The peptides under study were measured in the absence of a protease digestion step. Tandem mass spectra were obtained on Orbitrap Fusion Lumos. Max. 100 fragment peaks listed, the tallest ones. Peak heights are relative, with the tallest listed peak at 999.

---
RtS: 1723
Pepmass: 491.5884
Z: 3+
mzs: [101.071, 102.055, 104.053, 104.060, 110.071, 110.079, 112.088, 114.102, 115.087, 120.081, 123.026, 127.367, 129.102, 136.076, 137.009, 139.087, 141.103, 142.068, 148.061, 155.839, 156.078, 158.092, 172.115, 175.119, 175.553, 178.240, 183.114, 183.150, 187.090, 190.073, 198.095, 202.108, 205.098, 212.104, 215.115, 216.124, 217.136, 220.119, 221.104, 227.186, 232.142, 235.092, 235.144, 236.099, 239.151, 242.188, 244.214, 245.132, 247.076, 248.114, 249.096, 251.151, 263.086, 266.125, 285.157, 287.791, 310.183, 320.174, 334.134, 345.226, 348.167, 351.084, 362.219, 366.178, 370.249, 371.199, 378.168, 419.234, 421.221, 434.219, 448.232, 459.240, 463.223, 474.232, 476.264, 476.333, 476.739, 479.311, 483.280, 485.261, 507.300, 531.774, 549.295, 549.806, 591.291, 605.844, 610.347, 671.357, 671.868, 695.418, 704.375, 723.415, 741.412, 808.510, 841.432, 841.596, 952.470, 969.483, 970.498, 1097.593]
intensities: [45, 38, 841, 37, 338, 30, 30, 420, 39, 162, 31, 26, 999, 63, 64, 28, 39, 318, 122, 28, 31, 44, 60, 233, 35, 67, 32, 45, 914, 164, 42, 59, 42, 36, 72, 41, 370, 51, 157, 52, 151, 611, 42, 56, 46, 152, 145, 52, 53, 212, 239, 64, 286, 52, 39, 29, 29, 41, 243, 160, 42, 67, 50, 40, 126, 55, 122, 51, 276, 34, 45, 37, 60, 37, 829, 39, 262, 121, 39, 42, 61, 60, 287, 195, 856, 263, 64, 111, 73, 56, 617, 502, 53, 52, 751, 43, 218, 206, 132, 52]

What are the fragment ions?
175.119 (y1 +R), 232.142 (y2 +G), 345.226 (y3 +I), 476.264 (y4 +M), 591.291 (y5 +D), 704.375 (y6 +L), 841.432 (y7 +H), 421.221 (y7++), 969.483 (y8 +Q), 1097.593 (y9 +K), 549.295 (y9++), 605.844 (y10++ +L), 671.357 (y11++ +M), 263.086 (b2 +MM), 158.092 (y1-NH3), 215.115 (y2-NH3), 459.240 (y4-NH3), 952.470 (y8-NH3), 476.739 (y8-NH3++), 235.092 (a2), 217.136 (int(ML-CO)), 242.188 (int(LK)), 245.132 (int(ML)), 247.076 (int(DM)), 251.151 (int(HL)), 266.125 (int(QH)), 366.178 (int(HLD)), 507.300 (int(LKQH)), 101.071 (Q immonium), 104.053 (M immonium), 110.071 (H immonium), 112.088 (R-NH3 immonium)

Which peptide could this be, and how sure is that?
MMLKQHLDMIGR [very high, 99%]